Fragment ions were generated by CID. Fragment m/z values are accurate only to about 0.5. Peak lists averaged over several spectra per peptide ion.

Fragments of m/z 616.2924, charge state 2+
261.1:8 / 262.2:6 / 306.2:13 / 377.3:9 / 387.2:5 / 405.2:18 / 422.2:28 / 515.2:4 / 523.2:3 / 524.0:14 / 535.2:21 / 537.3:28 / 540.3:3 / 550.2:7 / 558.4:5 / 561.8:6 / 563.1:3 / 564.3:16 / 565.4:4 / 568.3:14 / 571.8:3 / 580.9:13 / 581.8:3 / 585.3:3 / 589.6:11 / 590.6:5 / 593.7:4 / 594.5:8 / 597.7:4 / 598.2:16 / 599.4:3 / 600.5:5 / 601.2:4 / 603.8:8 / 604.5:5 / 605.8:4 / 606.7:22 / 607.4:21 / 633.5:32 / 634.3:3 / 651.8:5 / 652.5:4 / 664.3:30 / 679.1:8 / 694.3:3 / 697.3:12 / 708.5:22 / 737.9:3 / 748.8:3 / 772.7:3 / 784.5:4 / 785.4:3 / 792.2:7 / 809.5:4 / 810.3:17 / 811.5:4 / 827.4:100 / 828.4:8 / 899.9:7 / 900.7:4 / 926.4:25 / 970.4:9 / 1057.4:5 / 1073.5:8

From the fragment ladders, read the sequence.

Precursor record: m/z 616.2924 | charge 2+ | neutral mass 1230.570 Da.

Starting from water plus a proton (19.018), the y series reads from the C-terminus:
y 422.2: +403.2 = residues not identified by this step
y 535.2: +113.0 = L/I
y 664.3: +129.1 = E
y 827.4: +163.1 = Y
y 926.4: +99.0 = V
y 1073.5: +147.1 = F
Gap between the last y ion and the whole peptide (MH+): 158.1 = a gap (could be A + S, or G + T, in either order)

b series read N-terminus first; origin at a proton (1.007):
b 306.2: +305.2 = residues not identified by this step
b 405.2: +99.0 = V
b 568.3: +163.1 = Y
b 697.3: +129.0 = E
b 970.4: +273.1 = a gap (could be S + W, in either order)
b 1057.4: +87.0 = S
The gap from the last b ion to the whole peptide (MH+, less water) is 156.2, which corresponds to R

Between the cleavages of b 970.4 and y 422.2, by the precursor mass: 160.0 = a gap (could be C + G, in either order)

Result: <gap 158.1>FVYEL<gap 160.0>SR, incomplete where a mass is shown. Read L as L or I.

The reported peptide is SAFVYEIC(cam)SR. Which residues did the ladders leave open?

158.1 = SA (calculated 158.069)
160.0 = C(cam) (calculated 160.031)
Total: 1230.570 Da calculated, 1230.570 Da from the precursor.

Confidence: confident
Ions assigned: {"827.4": "y6", "664.3": "y5", "537.3": "y8++", "422.2": "y3", "926.4": "y7", "607.4": "parent-H2O++", "535.2": "y4", "405.2": "b4", "810.3": "b7 or y6-NH3", "568.3": "b5", "306.2": "b3", "697.3": "b6", "970.4": "b8", "377.3": "a4", "828.4": "y6 isotope", "1073.5": "y8", "550.2": "b5-H2O", "387.2": "b4-H2O", "1057.4": "b9", "540.3": "a5"}